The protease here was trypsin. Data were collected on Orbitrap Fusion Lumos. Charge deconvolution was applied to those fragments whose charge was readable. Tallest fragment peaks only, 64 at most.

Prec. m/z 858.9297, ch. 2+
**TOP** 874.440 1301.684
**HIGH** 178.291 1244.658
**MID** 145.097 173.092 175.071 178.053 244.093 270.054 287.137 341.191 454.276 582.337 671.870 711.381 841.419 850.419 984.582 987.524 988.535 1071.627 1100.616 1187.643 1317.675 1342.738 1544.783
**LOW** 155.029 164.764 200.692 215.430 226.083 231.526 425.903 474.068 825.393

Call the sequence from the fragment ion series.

The precursor, m/z 858.9297 with charge state 2+, has neutral mass 1715.845 Da.

y series, read from the C-terminus, beginning at water plus a proton (19.018):
y 341.191: +322.173 = a stretch of undetermined residues
y 454.276: +113.085 = L/I
y 582.337: +128.061 = Q
y 711.381: +129.044 = E
y 874.440: +163.059 = Y
y 987.524: +113.084 = L/I
y 1100.616: +113.092 = L/I
y 1187.643: +87.027 = S
y 1244.658: +57.015 = G
y 1301.684: +57.026 = G
y 1544.783: +243.099 = possibly D + Q, or E + N, or G + W (order not shown)
How far from the last y ion to MH+? 172.07 = possibly A + T (order not shown)

The b ladder begins at 1.007 (a proton) and is read from the N-terminus:
b2 173.092: +172.085 = possibly A + T (order not shown)
b3 287.137: +114.045 = N

The complement of y 1301.684 lies 129.04 from b 287.137: E

Combined: {172.085}NEGGSLLYEQL{322.173}. These steps give only the mass of each gap. Read L as L or I.

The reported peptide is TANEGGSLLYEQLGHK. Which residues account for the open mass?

172.085 = TA (calculated 172.085)
322.173 = GHK (calculated 322.175)
Total: 1715.848 Da calculated, 1715.845 Da from the precursor.

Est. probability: 99%
Assignments:
y3+ 341.19
y4+ 454.28
y5+ 582.34
y6+ 711.38
y7+ 874.44
y8+ 987.52
y9+ 1100.62
y10+ 1187.64
y11+ 1244.66
y12+ 1301.68
y14+ 1544.78
b2+ 173.09
b3+ 287.14
a2+ 145.10
prec-NH3++ 850.42
int(NE-H2O) 226.08
int(NE) 244.09
y8+ isotope 988.54